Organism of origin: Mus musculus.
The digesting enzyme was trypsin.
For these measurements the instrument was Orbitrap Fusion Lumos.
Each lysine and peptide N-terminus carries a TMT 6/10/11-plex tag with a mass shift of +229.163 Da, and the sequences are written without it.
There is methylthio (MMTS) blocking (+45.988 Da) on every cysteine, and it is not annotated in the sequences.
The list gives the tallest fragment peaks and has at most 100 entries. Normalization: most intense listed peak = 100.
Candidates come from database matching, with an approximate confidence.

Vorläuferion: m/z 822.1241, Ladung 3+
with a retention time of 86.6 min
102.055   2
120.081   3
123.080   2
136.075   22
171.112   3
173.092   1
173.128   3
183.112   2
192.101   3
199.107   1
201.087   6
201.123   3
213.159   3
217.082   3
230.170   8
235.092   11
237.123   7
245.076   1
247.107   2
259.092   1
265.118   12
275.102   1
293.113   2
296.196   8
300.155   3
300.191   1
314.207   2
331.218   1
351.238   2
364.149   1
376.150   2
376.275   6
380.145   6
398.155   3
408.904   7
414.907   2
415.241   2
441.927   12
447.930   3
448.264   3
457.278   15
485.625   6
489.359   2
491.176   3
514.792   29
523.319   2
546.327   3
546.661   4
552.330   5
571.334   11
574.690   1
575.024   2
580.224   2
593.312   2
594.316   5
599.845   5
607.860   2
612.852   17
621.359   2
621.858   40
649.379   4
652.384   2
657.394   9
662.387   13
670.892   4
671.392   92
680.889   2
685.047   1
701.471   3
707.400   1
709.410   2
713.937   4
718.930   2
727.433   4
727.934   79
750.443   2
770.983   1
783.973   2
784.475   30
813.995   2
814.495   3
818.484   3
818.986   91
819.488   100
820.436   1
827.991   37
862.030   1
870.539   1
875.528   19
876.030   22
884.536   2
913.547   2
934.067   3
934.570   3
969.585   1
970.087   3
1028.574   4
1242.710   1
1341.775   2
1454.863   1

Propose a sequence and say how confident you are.
GGKPDDITVLLSIVAEYTD (confidence 99%)

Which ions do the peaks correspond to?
[(102.055, "imm. E"), (136.075, "imm. Y"), (171.112, "internal VA"), (173.092, "internal AE-CO"), (173.128, "internal TV-CO"), (183.112, "internal TV-H2O"), (201.087, "internal AE"), (201.123, "internal TV"), (213.159, "internal VL"), (217.082, "y2-H2O"), (230.170, "intact tag"), (235.092, "y2"), (237.123, "internal YT-CO"), (247.107, "internal YT-H2O"), (265.118, "internal YT"), (275.102, "internal EY-H2O"), (293.113, "internal EY"), (296.196, "internal ITV-H2O"), (300.155, "internal VAE"), (300.191, "internal SIV"), (314.207, "internal ITV"), (351.238, "b3²⁺"), (364.149, "internal AEY"), (380.145, "y3-H2O"), (398.155, "y3"), (457.278, "b5²⁺"), (514.792, "b6²⁺"), (571.334, "b7²⁺"), (580.224, "y5-H2O"), (612.852, "b8-H2O²⁺"), (621.858, "b8²⁺"), (662.387, "b9-H2O²⁺"), (671.392, "b9²⁺"), (701.471, "b3"), (718.930, "b10-H2O²⁺"), (727.934, "b10²⁺"), (784.475, "b11²⁺"), (818.986, "b12-H2O²⁺"), (819.488, "b12-H2O²⁺ isotope"), (827.991, "b12²⁺"), (875.528, "b13-H2O²⁺"), (876.030, "b13-H2O²⁺ isotope"), (884.536, "b13²⁺"), (913.547, "b5"), (934.067, "b14²⁺"), (934.570, "b14²⁺ isotope"), (969.585, "b15²⁺"), (970.087, "b15²⁺ isotope"), (1028.574, "b6"), (1242.710, "b8"), (1341.775, "b9"), (1454.863, "b10")]

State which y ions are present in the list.
y2 and y3.

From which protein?
Protein phosphatase PTC7 homolog (Pptc7, Q6NVE9), residues 292 to 310.

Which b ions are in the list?
b3, b5, b6, b7, b8, b9, b10, b11, b12, b13, b14 and b15.